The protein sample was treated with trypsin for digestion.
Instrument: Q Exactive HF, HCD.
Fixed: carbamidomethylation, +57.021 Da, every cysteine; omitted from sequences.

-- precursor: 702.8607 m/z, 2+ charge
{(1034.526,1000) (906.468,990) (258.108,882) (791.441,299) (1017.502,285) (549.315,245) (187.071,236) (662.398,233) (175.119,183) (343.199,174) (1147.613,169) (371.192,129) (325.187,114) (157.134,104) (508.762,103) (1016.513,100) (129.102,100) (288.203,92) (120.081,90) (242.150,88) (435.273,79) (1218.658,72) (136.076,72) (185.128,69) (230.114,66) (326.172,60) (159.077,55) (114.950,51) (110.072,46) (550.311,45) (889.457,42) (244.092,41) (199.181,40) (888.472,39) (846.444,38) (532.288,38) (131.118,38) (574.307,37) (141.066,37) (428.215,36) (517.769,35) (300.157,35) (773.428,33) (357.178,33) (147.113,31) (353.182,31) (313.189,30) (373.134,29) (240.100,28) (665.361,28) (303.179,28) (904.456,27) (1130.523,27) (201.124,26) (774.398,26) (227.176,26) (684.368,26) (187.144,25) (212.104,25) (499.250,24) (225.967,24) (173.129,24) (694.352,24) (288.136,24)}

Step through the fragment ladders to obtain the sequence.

With a charge of 2+, the precursor at m/z 702.8607 amounts to 1403.707 Da as a neutral molecule.

y-ion series, C-terminus onward, starting at 19.018 (water plus a proton):
y1 175.119: +156.101 = R
y2 288.203: +113.084 = L/I
y3 435.273: +147.070 = F
y4 549.315: +114.042 = N
y5 662.398: +113.083 = L/I
y6 791.441: +129.043 = E
y7 906.468: +115.027 = D
y8 1034.526: +128.058 = Q
y9 1147.613: +113.087 = L/I
y10 1218.658: +71.045 = A
Last y ion to whole peptide (MH+): 186.06 = a gap (could be A + D, or E + G, in either order)

b ladder as read from the N-terminus, with a proton (1.007) as the base:
b? 187.071: +186.064 = a gap (could be W, or A + D, or E + G, in either order)
b? 258.108: +71.037 = A
b? 371.192: +113.084 = L/I
b? 499.250: +128.058 = Q

Reading, N- to C-terminus: (186.064 Da)ALQDELNFLR (unresolved stretches are given as masses). Leu and Ile weigh the same, so both are written L.

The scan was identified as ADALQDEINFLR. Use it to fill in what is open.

The gap of 186.064 is AD, calculated 186.064.
The whole peptide comes to 1403.704 Da, against 1403.707 measured.

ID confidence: confident, 99%
Annotation: 120.081 -> imm. F | 157.134 -> int(AL-28) | 159.077 -> a(2) | 175.119 -> y(1) | 185.128 -> int(AL) | 187.071 -> b(2) | 230.114 -> a(3) | 240.100 -> b(3)-18 | 242.150 -> int(LQ) | 244.092 -> int(QD) | 258.108 -> b(3) | 288.203 -> y(2) | 300.157 -> int(DAL) | 313.189 -> int(ALQ) | 343.199 -> a(4) | 353.182 -> b(4)-18 | 357.178 -> int(LQD) | 371.192 -> b(4) | 373.134 -> int(QDE) | 428.215 -> int(DALQ) | 435.273 -> y(3) | 499.250 -> b(5) | 508.762 -> y(8)-18(2+) | 517.769 -> y(8)(2+) | 532.288 -> y(4)-17 | 549.315 -> y(4) | 574.307 -> y(9)(2+) | 662.398 -> y(5) | 694.352 -> precursor-17(2+) | 773.428 -> y(6)-18 | 791.441 -> y(6) | 906.468 -> y(7) | 1016.513 -> y(8)-18 | 1017.502 -> y(8)-17 | 1034.526 -> y(8) | 1147.613 -> y(9) | 1218.658 -> y(10)